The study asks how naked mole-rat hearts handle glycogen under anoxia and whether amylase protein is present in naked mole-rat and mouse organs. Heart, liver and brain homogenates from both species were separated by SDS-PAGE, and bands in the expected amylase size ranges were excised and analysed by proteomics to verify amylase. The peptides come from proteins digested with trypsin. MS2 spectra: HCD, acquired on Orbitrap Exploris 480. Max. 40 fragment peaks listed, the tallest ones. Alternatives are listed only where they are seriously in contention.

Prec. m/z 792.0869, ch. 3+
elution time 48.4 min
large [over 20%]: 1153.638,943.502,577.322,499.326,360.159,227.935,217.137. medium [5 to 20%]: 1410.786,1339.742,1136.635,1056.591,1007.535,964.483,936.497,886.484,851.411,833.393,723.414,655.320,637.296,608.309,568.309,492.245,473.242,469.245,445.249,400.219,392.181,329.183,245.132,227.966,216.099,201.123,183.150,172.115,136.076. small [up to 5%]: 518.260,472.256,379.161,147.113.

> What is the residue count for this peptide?
It contains 22 residues.

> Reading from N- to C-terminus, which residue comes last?
Lysine (K).

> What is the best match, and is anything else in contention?
MLDLYSQIASVPIGYSHPALAK
Estimated confidence: 0.99
Other possibilities: none close

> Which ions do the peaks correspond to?
Y immonium = 136.076 | y1 = 147.113 | y2-NH3 = 201.123 | int. SQ = 216.099 | a2 = 217.137 | b2 = 245.132 | int. SQI = 329.183 | b3 = 360.159 | int. YSQ = 379.161 | int. DLY = 392.181 | int. SQIA = 400.219 | a4 = 445.249 | y9++ = 472.256 | b4 = 473.242 | int. LYSQ = 492.245 | y5 = 499.326 | int. PIGYS = 518.260 | y11++ = 577.322 | int. PIGYSH = 655.320 | y7 = 723.414 | b7-H2O = 833.393 | y8 = 886.484 | y9 = 943.502 | b8 = 964.483 | y10 = 1056.591 | y11 = 1153.638 | y13 = 1339.742 | y14 = 1410.786

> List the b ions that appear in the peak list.
b2, b3, b4 and b8.

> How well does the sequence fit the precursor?
theoretical_mz=792.0874; error=-0.6 ppm.